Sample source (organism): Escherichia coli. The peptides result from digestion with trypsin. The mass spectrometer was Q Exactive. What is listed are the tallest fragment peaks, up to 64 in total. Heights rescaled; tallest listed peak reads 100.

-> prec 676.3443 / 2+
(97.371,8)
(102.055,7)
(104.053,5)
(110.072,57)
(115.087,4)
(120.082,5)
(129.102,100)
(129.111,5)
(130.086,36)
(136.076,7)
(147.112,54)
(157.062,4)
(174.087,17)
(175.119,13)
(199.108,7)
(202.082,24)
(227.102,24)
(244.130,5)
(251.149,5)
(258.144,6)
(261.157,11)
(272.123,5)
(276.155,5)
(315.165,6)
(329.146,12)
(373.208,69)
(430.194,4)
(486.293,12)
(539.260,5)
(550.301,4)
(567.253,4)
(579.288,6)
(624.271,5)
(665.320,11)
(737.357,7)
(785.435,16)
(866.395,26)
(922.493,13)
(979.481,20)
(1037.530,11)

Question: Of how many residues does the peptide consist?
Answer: Residue count: 12.

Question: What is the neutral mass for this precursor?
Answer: Multiplying (m/z − 1.00728) by 2 gives a neutral mass of 1350.674 Da.

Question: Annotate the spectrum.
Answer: 147.112 -> y1+ | 276.155 -> y2+ | 373.208 -> y3+ | 486.293 -> y4+ | 785.435 -> y7+ | 922.493 -> y8+ | 1037.530 -> y9+ | 202.082 -> b2+ | 315.165 -> b3+ | 430.194 -> b4+ | 567.253 -> b5+ | 624.271 -> b6+ | 737.357 -> b7+ | 866.395 -> b8+ | 979.481 -> b9+ | 129.102 -> y1-H2O+ | 130.086 -> y1-NH3+ | 258.144 -> y2-H2O+ | 174.087 -> a2+ | 539.260 -> a5+ | 199.108 -> PE-CO internal | 227.102 -> PE internal | 102.055 -> imm(E) | 110.072 -> imm(H)

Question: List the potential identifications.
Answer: NSLDHGIELPEK
Match probability: 99%

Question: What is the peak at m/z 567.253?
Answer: The ion at m/z 567.253 is b5+, corresponding to the first 5 residues (NSLDH), charge 1+.